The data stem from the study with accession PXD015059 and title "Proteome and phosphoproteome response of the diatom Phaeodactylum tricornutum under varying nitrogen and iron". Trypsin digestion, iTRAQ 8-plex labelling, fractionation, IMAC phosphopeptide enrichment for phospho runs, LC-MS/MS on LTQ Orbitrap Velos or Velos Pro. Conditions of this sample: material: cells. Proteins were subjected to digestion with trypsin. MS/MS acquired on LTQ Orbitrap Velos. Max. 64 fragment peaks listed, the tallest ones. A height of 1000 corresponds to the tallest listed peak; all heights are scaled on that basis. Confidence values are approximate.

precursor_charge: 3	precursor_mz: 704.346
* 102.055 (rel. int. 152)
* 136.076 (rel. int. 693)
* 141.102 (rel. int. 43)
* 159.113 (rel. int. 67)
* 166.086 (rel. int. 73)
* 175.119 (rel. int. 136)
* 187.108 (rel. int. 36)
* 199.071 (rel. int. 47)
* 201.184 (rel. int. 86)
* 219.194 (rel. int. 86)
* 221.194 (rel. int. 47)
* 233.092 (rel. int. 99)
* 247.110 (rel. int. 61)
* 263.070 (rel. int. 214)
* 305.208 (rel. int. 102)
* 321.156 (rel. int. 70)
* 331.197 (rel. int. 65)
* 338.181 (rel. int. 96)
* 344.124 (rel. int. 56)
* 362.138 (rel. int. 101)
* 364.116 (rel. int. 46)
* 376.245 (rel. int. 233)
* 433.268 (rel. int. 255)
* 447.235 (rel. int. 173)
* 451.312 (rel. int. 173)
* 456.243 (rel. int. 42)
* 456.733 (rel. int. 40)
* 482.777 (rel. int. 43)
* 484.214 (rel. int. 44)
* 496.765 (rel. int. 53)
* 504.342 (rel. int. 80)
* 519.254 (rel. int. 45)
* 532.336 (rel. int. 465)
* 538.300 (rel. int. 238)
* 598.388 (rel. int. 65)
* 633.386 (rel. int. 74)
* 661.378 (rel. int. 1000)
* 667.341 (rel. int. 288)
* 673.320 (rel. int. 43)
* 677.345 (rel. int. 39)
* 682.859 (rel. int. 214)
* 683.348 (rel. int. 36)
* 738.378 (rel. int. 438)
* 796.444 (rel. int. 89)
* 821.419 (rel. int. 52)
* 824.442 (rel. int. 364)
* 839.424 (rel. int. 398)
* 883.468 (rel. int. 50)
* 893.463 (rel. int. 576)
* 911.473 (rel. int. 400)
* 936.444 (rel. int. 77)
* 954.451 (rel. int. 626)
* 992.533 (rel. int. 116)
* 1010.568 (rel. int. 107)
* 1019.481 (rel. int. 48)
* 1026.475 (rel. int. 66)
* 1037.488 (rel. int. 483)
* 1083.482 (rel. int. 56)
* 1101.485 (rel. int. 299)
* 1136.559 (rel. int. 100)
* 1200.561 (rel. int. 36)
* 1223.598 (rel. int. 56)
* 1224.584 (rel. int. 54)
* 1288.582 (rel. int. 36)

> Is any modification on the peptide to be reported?
Modified: yes (an iTRAQ 8-plex tag on the N-terminus and oxidation on M8).

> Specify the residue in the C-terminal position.
Arginine, i.e. R.

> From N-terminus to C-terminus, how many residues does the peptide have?
Residue count: 16.

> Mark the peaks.
y1 (175.119), y2 (338.181), y4 (538.300), y5 (667.341), y6 (738.378), y7 (839.424), y8 (954.451), y9 (1101.485), y10 (1200.561), b1 (376.245), b2 (433.268), b3 (532.336), b4 (661.378), b5 (824.442), b6 (911.473), y2-NH3 (321.156), y7-H2O (821.419), y8-H2O (936.444), y9-CH4SO (1037.488), y9-H2O (1083.482), y10-CH4SO (1136.559), b6-H2O (893.463), b7-H2O (992.533), a3 (504.342), a4 (633.386), a5 (796.444), internal-SV-CO (159.113), internal-SV (187.108), internal-VM(ox) (247.110), internal-M(ox)D (263.070), internal-VM(ox)D (362.138), internal-M(ox)DT (364.116), E immonium (102.055), Y immonium (136.076)

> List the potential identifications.
#1 (itraq8)-AGVEYSVM(ox)DTAESLYR (confidence 0.99)

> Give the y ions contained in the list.
y1, y2, y4, y5, y6, y7, y8, y9 and y10.

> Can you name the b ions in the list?
b1, b2, b3, b4, b5 and b6.

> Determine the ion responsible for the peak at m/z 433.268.
Peak m/z 433.268 -> b2: the first 2 residues (AG), charge 1+.

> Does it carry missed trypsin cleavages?
Zero.